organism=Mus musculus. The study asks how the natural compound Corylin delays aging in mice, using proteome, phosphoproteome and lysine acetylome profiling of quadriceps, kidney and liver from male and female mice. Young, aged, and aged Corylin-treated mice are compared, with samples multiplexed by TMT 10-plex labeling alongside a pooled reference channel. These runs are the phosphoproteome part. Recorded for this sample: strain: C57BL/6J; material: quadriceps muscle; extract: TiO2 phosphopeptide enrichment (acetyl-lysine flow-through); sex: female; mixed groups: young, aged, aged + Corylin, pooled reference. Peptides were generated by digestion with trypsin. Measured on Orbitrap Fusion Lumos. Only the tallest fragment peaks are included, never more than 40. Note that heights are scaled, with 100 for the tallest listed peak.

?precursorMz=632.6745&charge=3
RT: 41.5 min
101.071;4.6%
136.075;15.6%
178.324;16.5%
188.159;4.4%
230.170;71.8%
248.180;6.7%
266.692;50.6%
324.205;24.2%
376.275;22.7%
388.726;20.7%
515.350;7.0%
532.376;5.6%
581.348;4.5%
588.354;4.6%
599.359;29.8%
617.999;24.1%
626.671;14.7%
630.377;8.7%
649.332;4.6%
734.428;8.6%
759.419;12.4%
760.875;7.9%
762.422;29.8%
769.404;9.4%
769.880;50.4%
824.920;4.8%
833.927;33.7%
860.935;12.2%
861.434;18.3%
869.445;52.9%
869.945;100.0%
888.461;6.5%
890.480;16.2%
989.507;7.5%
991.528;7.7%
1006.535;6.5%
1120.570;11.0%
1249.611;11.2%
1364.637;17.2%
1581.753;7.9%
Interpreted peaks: -
Plausible peptides: no peptide assigned
Precursor neutral mass: 1895.002 Da